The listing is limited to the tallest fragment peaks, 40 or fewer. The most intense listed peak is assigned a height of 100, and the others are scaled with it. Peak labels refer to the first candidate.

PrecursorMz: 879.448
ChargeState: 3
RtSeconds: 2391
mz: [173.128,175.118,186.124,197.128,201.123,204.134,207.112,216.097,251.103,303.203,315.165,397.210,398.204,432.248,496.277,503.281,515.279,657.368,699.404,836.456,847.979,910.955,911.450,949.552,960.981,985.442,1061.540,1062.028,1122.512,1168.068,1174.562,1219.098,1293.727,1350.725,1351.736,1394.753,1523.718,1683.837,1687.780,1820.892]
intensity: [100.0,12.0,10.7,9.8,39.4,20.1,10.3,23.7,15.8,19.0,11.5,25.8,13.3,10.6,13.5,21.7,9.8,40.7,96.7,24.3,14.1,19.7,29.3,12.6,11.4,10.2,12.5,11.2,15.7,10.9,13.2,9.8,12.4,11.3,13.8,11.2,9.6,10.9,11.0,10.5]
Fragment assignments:
204.134  y2
303.203  y3
432.248  y4
503.281  y5
699.404  y7
836.456  y8
949.552  y9
1293.727  y13
1394.753  y14
1683.837  y16
1820.892  y17
910.955  y17++
1061.540  y20++
1168.068  y22++
201.123  b2
515.279  b5
1687.780  b16
186.124  y2-H2O
398.204  b4-H2O
173.128  a2
197.128  internal-PV
216.097  internal-TN
315.165  internal-TNV
397.210  internal-PVAE
496.277  internal-PVAEV
911.450  y17++ iso1
Possible identities:
- SITNVAMVHC(cam)ETSTGVIHPVAEVGK, 99%
Modified residues: carbamidomethylation on C10
Molecular formula: C112H186N32O37S2
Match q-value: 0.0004

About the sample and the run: The proteins were cleaved with trypsin. The instrument in this experiment was Orbitrap Fusion Lumos.